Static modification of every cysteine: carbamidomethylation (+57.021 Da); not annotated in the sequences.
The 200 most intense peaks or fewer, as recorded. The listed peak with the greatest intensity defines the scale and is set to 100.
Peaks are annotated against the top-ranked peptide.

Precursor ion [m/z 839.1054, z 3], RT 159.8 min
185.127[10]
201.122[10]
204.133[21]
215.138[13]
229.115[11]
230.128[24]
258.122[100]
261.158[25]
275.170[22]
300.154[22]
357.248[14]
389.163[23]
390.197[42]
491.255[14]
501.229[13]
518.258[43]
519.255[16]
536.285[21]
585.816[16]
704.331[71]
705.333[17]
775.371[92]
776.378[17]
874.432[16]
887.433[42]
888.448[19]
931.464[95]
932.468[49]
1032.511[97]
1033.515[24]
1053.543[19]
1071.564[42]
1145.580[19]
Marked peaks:
204.13,y2 +GK
275.17,y3 +A
390.20,y4 +D
518.26,y5 +Q
704.33,y6 +W
775.37,y7 +A
874.43,y8 +V
931.46,y9 +G
1032.51,y10 +T
1145.58,y11 +L
258.12,b2 +WA
389.16,b3 +M
887.43,b9
1071.56,b11 +LA
501.23,y5-NH3
1053.54,b11-H2O
230.13,a2
185.13,int(AL)
201.12,int(SL)
215.14,int(LT)
229.12,int(VE)
300.15,int(AVE)
705.33,y6 isotope
776.38,y7 isotope
932.47,y9 isotope
1033.52,y10 isotope
Suggested sequence: WAMLGSLGALAVEALTGVAWQDAGK (confidence 0.99)
Modifications: none; Molecular formula: C114H179N29O33S; Calculated monoisotopic mass: 2514.2941 Da; Error: +0.1 ppm; Protein match: Chlorophyll a-b binding protein, chloroplastic (LOC100794604, I1LMQ5); Location: 152-176; Species: Glycine max

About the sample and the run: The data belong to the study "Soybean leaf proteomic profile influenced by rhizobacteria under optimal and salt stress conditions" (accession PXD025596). The sample comes from Glycine max. Leaf protein extracted with a plant total protein kit after methanol/acetone washes, tryptic digestion, shotgun LC-MS/MS on Orbitrap, Mascot search against soybean RefSeq. The digesting enzyme was trypsin. The data come from Q Exactive HF.